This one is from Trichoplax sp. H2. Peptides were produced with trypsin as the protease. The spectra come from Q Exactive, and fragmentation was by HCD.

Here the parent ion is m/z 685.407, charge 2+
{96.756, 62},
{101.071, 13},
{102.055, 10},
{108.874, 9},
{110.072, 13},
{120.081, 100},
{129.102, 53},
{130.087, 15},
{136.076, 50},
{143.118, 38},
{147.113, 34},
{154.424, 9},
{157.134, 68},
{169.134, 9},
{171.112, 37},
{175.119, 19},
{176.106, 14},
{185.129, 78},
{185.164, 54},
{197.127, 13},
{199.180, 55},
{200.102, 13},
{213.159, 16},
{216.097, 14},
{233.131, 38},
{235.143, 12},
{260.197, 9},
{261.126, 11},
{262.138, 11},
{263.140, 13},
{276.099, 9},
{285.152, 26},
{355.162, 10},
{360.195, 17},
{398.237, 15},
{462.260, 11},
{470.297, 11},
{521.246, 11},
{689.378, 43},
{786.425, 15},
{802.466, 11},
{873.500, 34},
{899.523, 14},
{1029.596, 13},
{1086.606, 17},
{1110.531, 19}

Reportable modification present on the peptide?
Negative.

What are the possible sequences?
ALVGGVALPSASSIK (99%)

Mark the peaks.
129.102 y1-H2O | 130.087 y1-NH3 | 147.113 y1 | 157.134 a2 | 185.129 b2 | 260.197 y2 | 398.237 b5 | 689.378 y7 | 802.466 y8 | 873.500 y9 | 1029.596 y11 | 1086.606 y12

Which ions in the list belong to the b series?
b2 and b5.

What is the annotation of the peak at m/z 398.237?
m/z: 398.237 | Ion: b5 | Description: the first 5 residues (ALVGG), charge 1+

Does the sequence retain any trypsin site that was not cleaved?
There are none.

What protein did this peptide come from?
FAM21/CAPZIP domain-containing protein (TRIADDRAFT_51354, B3RIT0, Trichoplax adhaerens), residues 590 to 604.